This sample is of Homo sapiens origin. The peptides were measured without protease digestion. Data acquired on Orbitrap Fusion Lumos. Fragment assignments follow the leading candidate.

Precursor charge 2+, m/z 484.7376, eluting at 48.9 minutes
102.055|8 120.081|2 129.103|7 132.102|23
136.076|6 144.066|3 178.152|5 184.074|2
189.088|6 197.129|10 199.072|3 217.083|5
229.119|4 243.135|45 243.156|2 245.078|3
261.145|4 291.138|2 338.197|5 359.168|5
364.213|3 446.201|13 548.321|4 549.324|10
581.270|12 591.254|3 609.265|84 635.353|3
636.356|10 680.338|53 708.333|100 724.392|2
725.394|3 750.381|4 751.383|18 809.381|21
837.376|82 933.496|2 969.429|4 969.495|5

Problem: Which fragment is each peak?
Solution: 132.102 (y1), 261.145 (y2), 359.168 (b3), 446.201 (b4), 609.265 (b5), 708.333 (b6), 837.376 (b7), 243.135 (y2-H2O), 591.254 (b5-H2O), 581.270 (a5), 680.338 (a6), 809.381 (a7), 229.119 (VE internal), 102.055 (immonium E), 136.076 (immonium Y)

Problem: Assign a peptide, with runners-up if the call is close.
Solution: RSDSYVEL [0.98]

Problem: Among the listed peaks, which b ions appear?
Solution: b3, b4, b5, b6 and b7.

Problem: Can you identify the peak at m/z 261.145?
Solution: The annotation at m/z 261.145 is y2, which stands for the last 2 residues (EL), charge 1+.